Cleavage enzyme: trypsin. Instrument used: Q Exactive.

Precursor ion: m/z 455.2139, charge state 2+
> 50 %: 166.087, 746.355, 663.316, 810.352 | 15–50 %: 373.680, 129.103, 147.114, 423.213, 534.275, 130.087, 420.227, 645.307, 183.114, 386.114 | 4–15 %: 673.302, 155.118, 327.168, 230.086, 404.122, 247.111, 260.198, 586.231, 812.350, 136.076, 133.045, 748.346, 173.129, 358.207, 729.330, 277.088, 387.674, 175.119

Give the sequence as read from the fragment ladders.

Precursor: m/z 455.2139; charge: 2+; neutral mass: 908.413 Da.

y series (read from the C-terminus; start 19.018, water plus a proton):
y1 147.114: +128.096 = K
y2 260.198: +113.084 = L/I
y3 420.227: +160.029 = C(+57.02)
y4 534.275: +114.048 = N
y5 663.316: +129.041 = E
y6 810.352: +147.036 = M(+15.99)
Remainder from the last y ion to MH+: 99.07 = V

Record: peptide VM[+15.9949]ENC[+57.0215]LK, matched; mass 908.410 Da, calculated. The steps do not tell L from I, so the letters chosen there are not shown by the ladders.

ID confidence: 0.99
Peaks accounted for: 746.36 y6-CH4SO | 663.32 y5 | 810.35 y6 | 129.10 y1-H2O | 147.11 y1 | 423.21 precursor-CH4SO++ | 534.28 y4 | 130.09 y1-NH3 | 420.23 y3 | 645.31 y5-H2O | 183.11 b2-CH4SO | 386.11 int. ENC[+57.0215]-H2O | 404.12 int. ENC[+57.0215] | 247.11 b2 | 260.20 y2 | 586.23 b5-CH4SO | 133.05 imm(C(cam))